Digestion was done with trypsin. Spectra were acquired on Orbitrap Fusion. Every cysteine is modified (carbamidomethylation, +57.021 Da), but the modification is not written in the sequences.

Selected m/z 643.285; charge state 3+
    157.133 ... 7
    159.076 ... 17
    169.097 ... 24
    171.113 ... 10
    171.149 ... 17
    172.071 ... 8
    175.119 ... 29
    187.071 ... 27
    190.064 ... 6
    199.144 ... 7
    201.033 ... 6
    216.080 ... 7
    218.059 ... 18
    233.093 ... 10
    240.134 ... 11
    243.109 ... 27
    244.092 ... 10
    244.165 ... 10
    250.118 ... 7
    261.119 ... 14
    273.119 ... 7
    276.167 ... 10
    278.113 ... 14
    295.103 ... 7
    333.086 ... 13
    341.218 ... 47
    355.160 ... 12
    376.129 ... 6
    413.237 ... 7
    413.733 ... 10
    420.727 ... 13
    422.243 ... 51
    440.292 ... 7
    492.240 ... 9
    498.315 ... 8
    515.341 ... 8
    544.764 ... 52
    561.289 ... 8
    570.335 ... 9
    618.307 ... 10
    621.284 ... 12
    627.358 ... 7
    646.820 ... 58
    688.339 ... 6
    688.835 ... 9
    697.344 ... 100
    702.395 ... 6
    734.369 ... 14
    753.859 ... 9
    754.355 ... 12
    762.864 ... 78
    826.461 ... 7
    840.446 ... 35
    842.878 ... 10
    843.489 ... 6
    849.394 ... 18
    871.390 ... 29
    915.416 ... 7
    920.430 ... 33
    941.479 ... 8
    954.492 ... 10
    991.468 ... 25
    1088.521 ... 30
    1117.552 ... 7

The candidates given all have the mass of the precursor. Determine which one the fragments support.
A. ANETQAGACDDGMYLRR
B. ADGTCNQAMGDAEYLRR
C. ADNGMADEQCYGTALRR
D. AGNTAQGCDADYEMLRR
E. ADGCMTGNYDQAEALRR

Which one? E, ADGCMTGNYDQAEALRR.

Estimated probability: 99%
Interpreted peaks:
697.344	y12++
762.864	y13++
646.820	y11++
422.243	y7++
175.119	y1
871.390	y15++
187.071	b2
218.059	int(GC)
159.076	a2
278.113	int(NY)
333.086	int(DGC)
754.355	y13-NH3++
618.307	y10++
842.878	y14++
233.093	int(MT)
244.092	b3
413.733	y7-NH3++
688.835	y12-NH3++
753.859	y13-H2O++
172.071	int(GN)
515.341	y4
561.289	y9++
498.315	y4-NH3
941.479	y8-NH3
250.118	int(NY-CO)
413.237	y7-H2O++
627.358	y5-NH3
273.119	int(TGN)
688.339	y12-H2O++
190.064	int(GC-CO)
Looks chimeric with: VVPAADLESETR, charge 2, m/z 643.83; its peaks: b2 199.144, y2 276.167, y4 492.240, y5 621.284, y6 734.369, y7 849.394, y8 920.430, y9 991.468, y10 1088.521